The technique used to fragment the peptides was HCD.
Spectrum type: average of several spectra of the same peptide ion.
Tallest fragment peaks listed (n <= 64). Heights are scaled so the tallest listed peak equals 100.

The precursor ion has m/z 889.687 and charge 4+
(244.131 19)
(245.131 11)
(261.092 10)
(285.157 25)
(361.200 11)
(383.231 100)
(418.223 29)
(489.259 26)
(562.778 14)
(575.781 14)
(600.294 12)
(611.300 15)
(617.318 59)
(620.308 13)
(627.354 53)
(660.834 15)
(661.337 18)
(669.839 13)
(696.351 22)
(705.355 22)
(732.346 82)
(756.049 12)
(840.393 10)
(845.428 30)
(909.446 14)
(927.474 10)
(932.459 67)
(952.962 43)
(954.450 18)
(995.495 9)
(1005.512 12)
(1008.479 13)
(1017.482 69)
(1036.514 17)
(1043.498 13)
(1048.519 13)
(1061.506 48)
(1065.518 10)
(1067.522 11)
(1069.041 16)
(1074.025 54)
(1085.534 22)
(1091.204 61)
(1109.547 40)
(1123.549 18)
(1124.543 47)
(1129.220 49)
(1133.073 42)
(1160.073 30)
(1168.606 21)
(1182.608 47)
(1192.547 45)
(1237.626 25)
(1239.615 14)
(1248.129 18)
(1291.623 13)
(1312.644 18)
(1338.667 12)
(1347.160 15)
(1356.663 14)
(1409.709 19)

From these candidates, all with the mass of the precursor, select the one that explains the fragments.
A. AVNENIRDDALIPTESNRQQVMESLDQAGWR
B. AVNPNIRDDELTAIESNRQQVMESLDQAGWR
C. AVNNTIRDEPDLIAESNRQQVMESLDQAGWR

Chosen: B (AVNPNIRDDELTAIESNRQQVMESLDQAGWR). b and y ions matched: 22 for A, 33 for B and 25 for C.

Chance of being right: 99%
Marked peaks: 245.13: y4 2+, 261.09: int. ME, 285.16: b3, 361.20: y2, 418.22: y3, 489.26: y4, 562.78: b10 2+, 600.29: y5-NH3, 617.32: y5, 660.83: b12-H2O 2+, 661.34: b12-H2O 2+ 13C, 669.84: b12 2+, 696.35: b13-H2O 2+, 705.36: b13 2+, 732.35: y6, 845.43: y7, 909.45: y15 2+, 932.46: y8, 952.96: y16 2+, 995.50: b9, 1008.48: y17-H2O 2+, 1017.48: y17 2+, 1043.50: y9-H2O, 1061.51: y9, 1065.52: y18-NH3 2+, 1069.04: b19 2+, 1074.03: y18 2+, 1091.20: y28 3+, 1109.55: y19 2+, 1124.54: b10, 1129.22: y29 3+, 1133.07: b20 2+, 1160.07: y20 2+, 1182.61: b21 2+, 1192.55: y10, 1237.63: b11, 1239.62: b22-NH3 2+, 1248.13: b22 2+, 1291.62: y11, 1312.64: b23 2+, 1338.67: b12, 1347.16: b24-H2O 2+, 1409.71: b13